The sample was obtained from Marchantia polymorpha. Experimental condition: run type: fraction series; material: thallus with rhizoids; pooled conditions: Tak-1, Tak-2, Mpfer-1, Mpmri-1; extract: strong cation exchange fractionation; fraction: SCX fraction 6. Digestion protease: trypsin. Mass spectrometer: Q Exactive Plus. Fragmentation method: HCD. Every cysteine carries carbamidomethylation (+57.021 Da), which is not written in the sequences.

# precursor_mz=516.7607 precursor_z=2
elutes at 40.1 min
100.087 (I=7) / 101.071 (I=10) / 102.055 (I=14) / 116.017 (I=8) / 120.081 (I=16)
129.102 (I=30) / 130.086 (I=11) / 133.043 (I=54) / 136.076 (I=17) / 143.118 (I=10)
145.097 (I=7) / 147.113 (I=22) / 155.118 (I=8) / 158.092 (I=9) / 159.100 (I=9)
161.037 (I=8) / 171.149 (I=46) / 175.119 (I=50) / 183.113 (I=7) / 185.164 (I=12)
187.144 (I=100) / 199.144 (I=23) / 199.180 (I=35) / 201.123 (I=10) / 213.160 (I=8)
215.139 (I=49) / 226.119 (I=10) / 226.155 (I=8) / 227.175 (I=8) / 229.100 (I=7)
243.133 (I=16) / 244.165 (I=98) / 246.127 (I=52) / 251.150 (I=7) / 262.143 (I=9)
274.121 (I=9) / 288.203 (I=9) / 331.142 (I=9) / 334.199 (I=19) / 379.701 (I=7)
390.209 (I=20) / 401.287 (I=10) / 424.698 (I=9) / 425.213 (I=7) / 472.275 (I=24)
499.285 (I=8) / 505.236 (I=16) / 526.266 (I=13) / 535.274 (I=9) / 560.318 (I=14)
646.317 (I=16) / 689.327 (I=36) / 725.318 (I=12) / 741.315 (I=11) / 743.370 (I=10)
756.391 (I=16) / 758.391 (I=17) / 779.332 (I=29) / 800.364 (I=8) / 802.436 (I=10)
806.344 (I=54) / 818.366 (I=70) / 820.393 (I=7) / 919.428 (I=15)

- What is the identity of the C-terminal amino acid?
  That is arginine (R).

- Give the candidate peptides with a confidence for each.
  #1 ILCNDELR: 98%

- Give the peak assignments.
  {"102.055": "imm E", "133.043": "imm C(cam)", "158.092": "y1-NH3", "175.119": "y1", "199.180": "a2", "227.175": "b2", "288.203": "y2", "646.317": "y5", "806.344": "y6", "919.428": "y7"}